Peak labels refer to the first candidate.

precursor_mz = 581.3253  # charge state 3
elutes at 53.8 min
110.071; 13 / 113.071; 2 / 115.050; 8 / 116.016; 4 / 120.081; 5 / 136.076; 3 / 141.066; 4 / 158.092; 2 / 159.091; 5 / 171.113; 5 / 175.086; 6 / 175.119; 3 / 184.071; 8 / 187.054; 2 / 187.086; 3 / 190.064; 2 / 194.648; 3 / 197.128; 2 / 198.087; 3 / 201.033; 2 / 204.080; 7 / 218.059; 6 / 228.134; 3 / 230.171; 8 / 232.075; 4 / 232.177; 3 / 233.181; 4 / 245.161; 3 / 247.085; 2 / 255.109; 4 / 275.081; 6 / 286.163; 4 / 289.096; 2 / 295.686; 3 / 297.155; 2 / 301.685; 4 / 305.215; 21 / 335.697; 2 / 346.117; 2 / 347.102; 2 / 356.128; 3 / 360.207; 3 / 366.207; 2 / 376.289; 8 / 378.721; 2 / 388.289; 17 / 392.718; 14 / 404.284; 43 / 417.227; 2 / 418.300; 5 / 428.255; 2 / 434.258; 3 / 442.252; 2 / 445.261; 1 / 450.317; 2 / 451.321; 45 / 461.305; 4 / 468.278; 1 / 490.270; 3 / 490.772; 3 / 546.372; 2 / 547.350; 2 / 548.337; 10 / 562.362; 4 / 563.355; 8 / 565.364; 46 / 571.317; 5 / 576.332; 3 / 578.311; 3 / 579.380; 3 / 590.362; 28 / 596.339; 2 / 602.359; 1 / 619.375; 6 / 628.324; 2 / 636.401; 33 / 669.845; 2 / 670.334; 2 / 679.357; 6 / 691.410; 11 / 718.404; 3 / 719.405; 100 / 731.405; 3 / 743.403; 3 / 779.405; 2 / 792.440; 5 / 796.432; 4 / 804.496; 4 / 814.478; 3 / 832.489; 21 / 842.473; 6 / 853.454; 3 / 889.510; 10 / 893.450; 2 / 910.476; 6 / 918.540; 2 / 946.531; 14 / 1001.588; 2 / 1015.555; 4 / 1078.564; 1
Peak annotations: 115.050 internal-GG, 159.091 imm W, 171.113 internal-LG, 190.064 internal-GC(+57.02)-CO, 204.080 internal-C(+57.02)A-CO, 218.059 internal-GC(+57.02), 228.134 internal-LGG, 232.075 internal-C(+57.02)A, 275.081 internal-GGC(+57.02), 289.096 internal-GC(+57.02)A, 305.215 whole tag, 346.117 internal-C(+57.02)AN, 376.289 a1, 404.284 b1, 451.321 y1, 547.350 y2-H2O, 548.337 y2-NH3, 565.364 y2, 590.362 b2, 619.375 y3-NH3, 636.401 y3, 669.845 y9 2+, 691.410 a3, 719.405 b3, 779.405 y4-NH3, 796.432 y4, 804.496 a4, 814.478 b4-H2O, 832.489 b4, 853.454 y5, 889.510 b5, 893.450 y6-NH3, 910.476 y6, 918.540 a6, 946.531 b6
Leading candidate: (+304.21)-VWELGGC(+57.02)ANK(+304.21) [0.99]
Mods: a TMTpro tag on the N-terminus, carbamidomethylation on C7 and a TMTpro tag on K10
Formula: C65[13C]14H126N16[15N]4O21S
Explained intensity: 66%
Bonds covered: 9 of 9
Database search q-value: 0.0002
Taxon: Homo sapiens
Precursor neutral mass: 1740.954 Da

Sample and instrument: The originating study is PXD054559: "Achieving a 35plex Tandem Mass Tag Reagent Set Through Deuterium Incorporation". The origin of the sample is Homo sapiens. Sample details: material: cells. The proteins were cleaved with trypsin. The fragmentation method was HCD.